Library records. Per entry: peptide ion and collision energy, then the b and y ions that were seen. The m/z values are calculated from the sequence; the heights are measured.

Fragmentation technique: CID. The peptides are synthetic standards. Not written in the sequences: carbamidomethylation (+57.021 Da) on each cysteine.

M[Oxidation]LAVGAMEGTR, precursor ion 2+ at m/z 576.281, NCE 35
175.119: 2 (y1);
261.127: 36 (b2);
276.167: 2 (y2);
332.164: 39 (b3);
333.188: 9 (y3);
431.232: 35 (b4);
446.221: 1 (y9++);
462.231: 8 (y4);
488.254: 4 (b5);
502.763: 1 (y10++);
559.291: 14 (b6);
593.271: 13 (y5);
664.308: 9 (y6);
690.331: 5 (b7);
721.330: 100 (y7);
819.374: 6 (b8);
820.398: 75 (y8);
876.395: 1 (b9);
891.435: 44 (y9);
977.443: 2 (b10);
1004.519: 2 (y10)

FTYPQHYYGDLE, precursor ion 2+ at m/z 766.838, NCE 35
249.123: 6 (b2);
261.145: 20 (y2);
376.171: 2 (y3);
412.187: 5 (b3);
433.193: 12 (y4);
512.722: 3 (y8++);
550.745: 2 (b8++);
561.249: 7 (y9++);
596.256: 15 (y5);
637.298: 60 (b5);
642.780: 61 (y10++);
693.312: 74 (b11++);
759.320: 9 (y6);
774.357: 1 (b6);
896.378: 12 (y7);
937.420: 17 (b7);
1024.437: 5 (y8);
1100.484: 38 (b8);
1121.490: 100 (y9);
1157.505: 8 (b9);
1272.532: 41 (b10);
1284.553: 16 (y10);
1385.616: 11 (b11)

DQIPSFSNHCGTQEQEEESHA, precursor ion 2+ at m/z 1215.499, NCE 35
443.188: 3 (y4);
572.231: 5 (y5);
688.330: 2 (b6);
701.274: 4 (y6);
829.332: 5 (y7);
871.837: 2 (y15++);
889.405: 1 (b8);
945.371: 5 (y16++);
958.375: 10 (y8);
988.887: 2 (y17++);
994.408: 2 (b17++);
1026.464: 8 (b9);
1037.414: 100 (y18++);
1058.929: 2 (b18++);
1086.433: 5 (y9);
1093.956: 19 (y19++);
1102.445: 2 (b19++);
1157.985: 19 (y20++);
1170.975: 12 (b20++);
1186.495: 7 (b10);
1187.481: 5 (y10);
1243.516: 2 (b11);
1244.503: 12 (y11);
1344.564: 3 (b12);
1404.533: 13 (y12);
1472.622: 5 (b13);
1541.592: 10 (y13);
1601.665: 6 (b14);
1655.635: 5 (y14);
1729.724: 4 (b15);
1742.667: 7 (y15);
1858.766: 3 (b16);
1889.735: 2 (y16);
1976.768: 2 (y17);
1987.809: 3 (b17)

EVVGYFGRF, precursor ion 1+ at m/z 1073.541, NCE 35
322.187: 2 (y2);
328.187: 4 (b3);
379.209: 3 (y3);
385.208: 2 (b4);
526.277: 7 (y4);
548.271: 6 (b5);
689.341: 6 (y5);
695.340: 6 (b6);
746.362: 9 (y6);
752.361: 1 (b7);
845.430: 11 (y7);
908.462: 92 (b8);
944.499: 100 (y8)

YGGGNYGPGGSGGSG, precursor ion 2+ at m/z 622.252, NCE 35
220.093: 1 (y3);
221.092: 2 (b2);
277.114: 2 (y4);
278.114: 3 (b3);
335.135: 14 (b4);
364.146: 26 (y5);
421.168: 11 (y6);
449.178: 23 (b5);
478.189: 3 (y7);
575.242: 54 (y8);
612.241: 23 (b6);
632.263: 100 (y9);
669.263: 26 (b7);
766.315: 37 (b8);
795.327: 22 (y10);
823.337: 13 (b9);
880.358: 6 (b10);
909.370: 4 (y11);
966.391: 2 (y12);
967.390: 15 (b11);
1024.412: 5 (b12);
1081.433: 10 (b13)

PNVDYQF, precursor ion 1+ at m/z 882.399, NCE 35
294.145: 3 (y2);
311.171: 18 (b3);
426.198: 50 (b4);
457.208: 4 (y3);
572.235: 16 (y4);
589.262: 76 (b5);
671.304: 9 (y5);
717.320: 100 (b6);
785.346: 2 (y6)

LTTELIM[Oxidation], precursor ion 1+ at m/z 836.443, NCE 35
279.137: 11 (y2);
392.221: 13 (y3);
445.229: 11 (b4);
521.264: 3 (y4);
558.313: 85 (b5);
622.312: 15 (y5);
671.397: 100 (b6);
723.359: 3 (y6)

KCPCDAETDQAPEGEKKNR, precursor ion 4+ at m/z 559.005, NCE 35
273.180: 3 (y4++);
289.133: 8 (b2);
319.842: 2 (y8+++);
331.125: 5 (b5++);
366.212: 19 (y6++);
386.186: 4 (b3);
417.257: 6 (y3);
424.549: 9 (y11+++);
431.165: 19 (b7++);
479.259: 32 (y8++);
481.689: 15 (b8++);
501.246: 9 (y13+++);
514.778: 50 (y9++);
524.925: 6 (y14+++);
539.202: 15 (b9++);
545.352: 10 (y4);
546.216: 3 (b4);
578.807: 47 (y10++);
603.232: 9 (b10++);
636.321: 33 (y11++);
638.750: 5 (b11++);
648.962: 12 (y17+++);
661.243: 16 (b5);
686.844: 100 (y12++);
702.306: 13 (y18+++);
732.280: 13 (b6);
751.366: 34 (y13++);
786.884: 3 (y14++);
844.830: 3 (b15++);
861.323: 18 (b7);
962.371: 3 (b8);
1077.398: 2 (b9)